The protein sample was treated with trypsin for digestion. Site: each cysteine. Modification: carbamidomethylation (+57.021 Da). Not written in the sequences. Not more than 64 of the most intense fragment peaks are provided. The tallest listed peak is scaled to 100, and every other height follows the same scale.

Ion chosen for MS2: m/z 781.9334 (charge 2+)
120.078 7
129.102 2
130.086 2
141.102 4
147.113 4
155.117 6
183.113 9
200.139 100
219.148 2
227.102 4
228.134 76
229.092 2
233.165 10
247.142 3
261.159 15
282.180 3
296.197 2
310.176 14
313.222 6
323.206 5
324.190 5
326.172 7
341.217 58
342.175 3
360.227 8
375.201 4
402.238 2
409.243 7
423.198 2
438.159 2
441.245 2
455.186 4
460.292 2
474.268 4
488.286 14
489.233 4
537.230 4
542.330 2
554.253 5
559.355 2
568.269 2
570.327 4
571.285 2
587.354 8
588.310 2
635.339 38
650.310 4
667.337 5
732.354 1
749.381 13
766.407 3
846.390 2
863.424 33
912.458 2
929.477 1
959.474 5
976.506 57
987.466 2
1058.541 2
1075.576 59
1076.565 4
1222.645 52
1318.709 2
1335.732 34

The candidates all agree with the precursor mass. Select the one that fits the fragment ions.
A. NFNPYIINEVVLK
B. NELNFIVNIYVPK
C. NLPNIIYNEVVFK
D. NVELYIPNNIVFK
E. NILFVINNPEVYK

E.

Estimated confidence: 0.99
What each peak is: y1-H2O 129.102 | y1-NH3 130.086 | y1 147.113 | a2 200.139 | internal-FV-CO 219.148 | internal-PE 227.102 | b2 228.134 | internal-NN 229.092 | internal-LF-CO 233.165 | internal-FV 247.142 | internal-LF 261.159 | y2 310.176 | a3 313.222 | b3-H2O 323.206 | b3-NH3 324.190 | internal-PEV 326.172 | b3 341.217 | internal-INN 342.175 | internal-LFV 360.227 | y3 409.243 | internal-VINN 441.245 | internal-NNPE 455.186 | a4 460.292 | internal-FVIN 474.268 | b4 488.286 | internal-PEVY 489.233 | a5 559.355 | b5-NH3 570.327 | b5 587.354 | y5 635.339 | y6-NH3 732.354 | y6 749.381 | y7-NH3 846.390 | y7 863.424 | y8-NH3 959.474 | y8 976.506 | y9-NH3 1058.541 | y9 1075.576 | y10 1222.645 | y11-NH3 1318.709 | y11 1335.732